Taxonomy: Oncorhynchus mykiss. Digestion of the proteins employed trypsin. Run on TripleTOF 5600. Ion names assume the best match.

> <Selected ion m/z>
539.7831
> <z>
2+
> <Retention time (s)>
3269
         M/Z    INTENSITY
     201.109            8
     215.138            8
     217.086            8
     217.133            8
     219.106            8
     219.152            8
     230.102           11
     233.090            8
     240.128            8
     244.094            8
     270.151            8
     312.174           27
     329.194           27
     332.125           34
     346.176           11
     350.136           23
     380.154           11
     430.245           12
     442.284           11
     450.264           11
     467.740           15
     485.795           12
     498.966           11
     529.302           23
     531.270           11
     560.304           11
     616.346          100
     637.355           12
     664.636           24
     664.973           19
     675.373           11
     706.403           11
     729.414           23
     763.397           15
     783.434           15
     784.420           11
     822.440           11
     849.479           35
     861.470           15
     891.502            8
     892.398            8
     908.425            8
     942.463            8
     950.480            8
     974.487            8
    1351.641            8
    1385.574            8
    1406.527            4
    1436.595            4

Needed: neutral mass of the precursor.
It is 1077.552 Da, since (m/z − 1.00728) × 2 gives that value.

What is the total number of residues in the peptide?
Peptide length = 10 residues.

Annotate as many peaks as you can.
329.194 -> y3, 332.125 -> b3-H2O, 350.136 -> b3, 430.245 -> y8-NH3^2, 442.284 -> y4, 529.302 -> y5, 531.270 -> precursor-NH3^2, 616.346 -> y6, 729.414 -> y7

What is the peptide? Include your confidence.
DSFLSSIPGR (99%)

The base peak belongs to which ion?
The signal at m/z 616.346 corresponds to y6, namely the last 6 residues (SSIPGR), charge 1+.

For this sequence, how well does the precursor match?
Error in ppm: +5.7 (calculated m/z 539.7800).